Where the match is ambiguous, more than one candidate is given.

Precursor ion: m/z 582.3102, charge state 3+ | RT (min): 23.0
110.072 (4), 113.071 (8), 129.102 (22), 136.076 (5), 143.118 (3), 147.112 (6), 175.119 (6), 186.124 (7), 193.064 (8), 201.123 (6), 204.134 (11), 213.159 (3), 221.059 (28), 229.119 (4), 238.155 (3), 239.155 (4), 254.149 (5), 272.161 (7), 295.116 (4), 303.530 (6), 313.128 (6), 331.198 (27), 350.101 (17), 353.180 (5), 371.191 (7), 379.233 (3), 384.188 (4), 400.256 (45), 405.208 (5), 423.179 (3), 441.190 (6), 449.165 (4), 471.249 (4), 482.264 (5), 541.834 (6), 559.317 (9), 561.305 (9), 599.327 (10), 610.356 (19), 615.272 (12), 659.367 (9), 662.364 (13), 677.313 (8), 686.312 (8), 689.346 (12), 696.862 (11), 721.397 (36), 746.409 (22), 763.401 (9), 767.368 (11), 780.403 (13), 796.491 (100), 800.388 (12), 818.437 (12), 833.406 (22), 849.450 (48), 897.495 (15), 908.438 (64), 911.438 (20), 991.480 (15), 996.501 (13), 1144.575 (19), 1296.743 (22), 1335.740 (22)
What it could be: {"GM(diox)EVVDTGKPLSVPVGK": "85%"}
Intensity explained: 32%
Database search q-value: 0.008
Residues whose order the peaks leave open: G1-M2, V5-D6, T7-K9, P10-V13, P14-V15
Matched peaks: y_1-H2O at 129.102; y_1 at 147.112; y_2-H2O at 186.124; a_2 at 193.064; y_2 at 204.134; b_2 at 221.059; internal PVG at 254.149; b_3 at 350.101; y_4 at 400.256; b_4 at 449.165; y_11++ at 541.834; y_8 at 796.491; y_13 at 1296.743

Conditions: The sample is from Chlamydomonas reinhardtii. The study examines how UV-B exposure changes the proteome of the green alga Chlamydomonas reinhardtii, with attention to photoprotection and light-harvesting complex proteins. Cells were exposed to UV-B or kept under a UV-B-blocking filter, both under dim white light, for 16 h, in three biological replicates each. Sample conditions: material: cells, membrane-enriched pellet; treatment: control (UV-B blocked); time: 16 h; medium: High Salt Medium. Digestion enzyme: trypsin. The mass spectrometer was Q Exactive HF.